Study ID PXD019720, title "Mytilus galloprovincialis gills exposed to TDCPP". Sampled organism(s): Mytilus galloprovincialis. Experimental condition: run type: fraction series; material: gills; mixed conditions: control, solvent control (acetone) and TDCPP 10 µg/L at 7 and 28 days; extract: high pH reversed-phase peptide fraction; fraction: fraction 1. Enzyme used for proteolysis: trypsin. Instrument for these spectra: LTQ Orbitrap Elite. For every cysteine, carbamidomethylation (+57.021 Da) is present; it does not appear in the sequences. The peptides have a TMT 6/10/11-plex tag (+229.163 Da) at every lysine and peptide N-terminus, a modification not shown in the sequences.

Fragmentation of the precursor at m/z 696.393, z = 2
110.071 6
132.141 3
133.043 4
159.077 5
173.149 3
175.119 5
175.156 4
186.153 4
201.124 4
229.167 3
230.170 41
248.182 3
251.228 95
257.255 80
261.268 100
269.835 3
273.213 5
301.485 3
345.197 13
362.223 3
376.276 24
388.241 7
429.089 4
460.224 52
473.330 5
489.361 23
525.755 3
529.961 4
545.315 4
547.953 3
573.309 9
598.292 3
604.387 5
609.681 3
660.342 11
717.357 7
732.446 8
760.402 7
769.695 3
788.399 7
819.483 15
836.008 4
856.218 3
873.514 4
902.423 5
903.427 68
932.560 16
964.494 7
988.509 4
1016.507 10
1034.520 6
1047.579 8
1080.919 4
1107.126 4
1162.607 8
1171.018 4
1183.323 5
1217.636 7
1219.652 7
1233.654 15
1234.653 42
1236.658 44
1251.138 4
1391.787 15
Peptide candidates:
1. DDSLQDIK [low, 55%]
2. DDLSQDIK [low, 40%]
The order of two neighbouring residues is in doubt.
Neutral mass: 1390.771 Da
Marked peaks (top candidate): 230.170 -> whole tag; 345.197 -> b1; 376.276 -> y1; 460.224 -> b2; 489.361 -> y2; 604.387 -> y3; 660.342 -> b4; 732.446 -> y4; 760.402 -> a5; 788.399 -> b5; 903.427 -> b6; 932.560 -> y6; 988.509 -> a7; 1016.507 -> b7; 1047.579 -> y7; 1391.787 -> p